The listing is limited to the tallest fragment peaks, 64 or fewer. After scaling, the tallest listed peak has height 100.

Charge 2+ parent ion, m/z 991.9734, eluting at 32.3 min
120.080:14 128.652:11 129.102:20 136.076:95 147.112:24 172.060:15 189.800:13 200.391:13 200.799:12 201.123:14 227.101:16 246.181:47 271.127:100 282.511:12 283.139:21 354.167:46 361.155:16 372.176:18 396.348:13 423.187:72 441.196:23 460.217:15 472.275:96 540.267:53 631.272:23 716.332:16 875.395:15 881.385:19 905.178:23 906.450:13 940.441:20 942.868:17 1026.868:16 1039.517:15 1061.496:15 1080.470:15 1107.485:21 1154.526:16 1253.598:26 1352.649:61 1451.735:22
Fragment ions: {"y1-H2O": 129.102, "y1": 147.112, "b1": 172.060, "internal VT": 201.123, "internal PE": 227.101, "y2": 246.181, "b2": 271.127, "b3-H2O": 354.167, "internal VTC[Carbamidomethyl]": 361.155, "b3": 372.176, "internal DPEV": 441.196, "y4": 472.275, "b5": 631.272, "y6": 716.332, "y16^2+": 906.450, "y8": 940.441, "y9": 1039.517, "y10": 1154.526, "y11": 1253.598, "y12": 1352.649, "y13": 1451.735}
Proposed peptides:
* [Acetyl]-EVTC[Carbamidomethyl]VVVDVSHEDPEVK	99%
Modified residues: acetylation on the N-terminus and carbamidomethylation on C4; Formula: C84H135N21O32S; Calculated mass: 1981.9303 Da; Precursor mass error: +1.0 ppm; Neutral mass: 1981.932 Da

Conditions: Source species: Homo sapiens. Conditions of this sample: run type: fraction series; material: post-mortem brain tissue; clinical group: dementia; fraction: ERLIC fraction 13. Fragmentation mode: HCD.